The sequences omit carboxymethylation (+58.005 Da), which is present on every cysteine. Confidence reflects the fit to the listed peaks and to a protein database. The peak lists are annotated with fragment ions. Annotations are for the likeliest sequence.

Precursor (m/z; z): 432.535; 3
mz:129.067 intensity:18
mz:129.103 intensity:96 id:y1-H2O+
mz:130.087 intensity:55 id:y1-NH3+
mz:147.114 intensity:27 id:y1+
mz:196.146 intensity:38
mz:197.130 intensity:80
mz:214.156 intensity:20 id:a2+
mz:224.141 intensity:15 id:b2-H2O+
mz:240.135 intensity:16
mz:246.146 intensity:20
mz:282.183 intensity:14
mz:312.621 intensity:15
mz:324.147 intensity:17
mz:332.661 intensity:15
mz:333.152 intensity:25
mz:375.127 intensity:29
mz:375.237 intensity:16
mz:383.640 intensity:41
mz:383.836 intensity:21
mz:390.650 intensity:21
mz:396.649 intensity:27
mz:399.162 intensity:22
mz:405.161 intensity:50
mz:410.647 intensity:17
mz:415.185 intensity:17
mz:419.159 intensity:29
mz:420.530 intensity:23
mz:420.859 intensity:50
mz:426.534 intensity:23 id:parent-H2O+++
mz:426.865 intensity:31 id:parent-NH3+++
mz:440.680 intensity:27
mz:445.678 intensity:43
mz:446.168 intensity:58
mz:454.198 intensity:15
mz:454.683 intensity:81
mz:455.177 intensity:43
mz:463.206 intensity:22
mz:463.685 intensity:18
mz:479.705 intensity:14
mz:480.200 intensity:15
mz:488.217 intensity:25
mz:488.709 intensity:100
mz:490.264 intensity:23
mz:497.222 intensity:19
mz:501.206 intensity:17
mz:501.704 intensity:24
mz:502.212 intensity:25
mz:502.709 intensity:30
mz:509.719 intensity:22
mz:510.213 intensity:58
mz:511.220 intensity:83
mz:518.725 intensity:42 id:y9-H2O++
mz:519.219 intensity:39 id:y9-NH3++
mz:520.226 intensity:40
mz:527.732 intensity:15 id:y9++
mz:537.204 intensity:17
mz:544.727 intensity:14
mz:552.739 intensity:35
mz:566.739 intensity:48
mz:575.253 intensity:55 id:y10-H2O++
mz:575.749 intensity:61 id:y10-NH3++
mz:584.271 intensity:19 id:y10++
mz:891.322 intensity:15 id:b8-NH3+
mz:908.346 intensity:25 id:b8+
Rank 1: QLENENAALQK and a calcium ion in place of two protons (+37.947 Da), position not fixed by the fragments, very low
Precursor neutral mass: 1294.583 Da

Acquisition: Material from Mytilus edulis was analysed. Proteolytic enzyme: trypsin. The peptides were measured on Orbitrap Fusion.